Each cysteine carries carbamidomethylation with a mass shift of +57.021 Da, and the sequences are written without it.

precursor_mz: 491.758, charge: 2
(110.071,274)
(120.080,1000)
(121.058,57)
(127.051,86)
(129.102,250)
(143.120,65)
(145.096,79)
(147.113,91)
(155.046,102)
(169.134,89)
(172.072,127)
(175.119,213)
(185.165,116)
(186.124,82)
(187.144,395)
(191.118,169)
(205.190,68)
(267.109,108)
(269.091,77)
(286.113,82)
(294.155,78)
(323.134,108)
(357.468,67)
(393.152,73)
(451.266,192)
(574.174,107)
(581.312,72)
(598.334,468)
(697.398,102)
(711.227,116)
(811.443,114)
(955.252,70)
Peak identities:
- y1, 175.119
- y3, 451.266
- y4, 598.334
- y5, 697.398
- y6, 811.443
- b2, 172.072
- b3, 286.113
- y4-NH3, 581.312
- b2-NH3, 155.046
- b3-NH3, 269.091
- F immonium, 120.080
Candidates:
1. GNNVFYIR	confident
Modified residues: none
Chemical formula: C45H67N13O12
Monoisotopic mass: 981.5032 Da
Bonds covered: 5 of 7
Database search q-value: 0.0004
Observed mass: 981.501 Da
Stretches of unproven order: G1-N2, Y6-I7

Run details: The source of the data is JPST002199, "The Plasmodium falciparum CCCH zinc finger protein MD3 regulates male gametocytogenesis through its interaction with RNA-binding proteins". The sample: organism: Plasmodium falciparum. The peptides come from proteins digested with trypsin. Fragmentation | HCD.